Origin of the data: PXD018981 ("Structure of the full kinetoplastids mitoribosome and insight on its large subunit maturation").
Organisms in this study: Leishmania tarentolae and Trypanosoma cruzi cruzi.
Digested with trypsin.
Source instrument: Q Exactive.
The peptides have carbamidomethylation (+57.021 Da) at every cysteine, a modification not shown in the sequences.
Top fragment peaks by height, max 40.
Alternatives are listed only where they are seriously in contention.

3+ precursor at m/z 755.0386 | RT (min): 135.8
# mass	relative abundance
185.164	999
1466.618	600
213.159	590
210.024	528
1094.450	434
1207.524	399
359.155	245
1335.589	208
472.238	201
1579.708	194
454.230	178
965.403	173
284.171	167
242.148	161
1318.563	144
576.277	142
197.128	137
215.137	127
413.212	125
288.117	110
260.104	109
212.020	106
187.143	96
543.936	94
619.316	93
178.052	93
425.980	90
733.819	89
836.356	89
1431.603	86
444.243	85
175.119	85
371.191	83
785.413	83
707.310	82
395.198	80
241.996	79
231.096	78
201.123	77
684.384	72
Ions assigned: y2 at 284.17, y3 at 413.21, y4 at 576.28, y5 at 707.31, y6 at 836.36, y7 at 965.40, y8 at 1094.45, y9 at 1207.52, y10 at 1335.59, y11 at 1466.62, y11++ at 733.82, y12 at 1579.71, b2 at 213.16, b7 at 684.38, y3-H2O at 395.20, y10-NH3 at 1318.56, a2 at 185.16, int. IT-CO at 187.14, int. IT-H2O at 197.13, int. IT at 215.14, int. TE at 231.10, int. QL at 242.15, int. MQ at 260.10, int. TEG at 288.12, int. TEGA at 359.16, int. QLE at 371.19
Interpretation: LVITEGAIMQLEEEMYEHK
Estimated confidence: firm
Mods: none
Calculated mass: 2262.0912 Da
Mass error: +1.2 ppm
Matched intensity: 75%
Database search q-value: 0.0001
Neutral mass: 2262.094 Da
Residues whose order the peaks leave open: L1-V2, I3-A7, H18-K19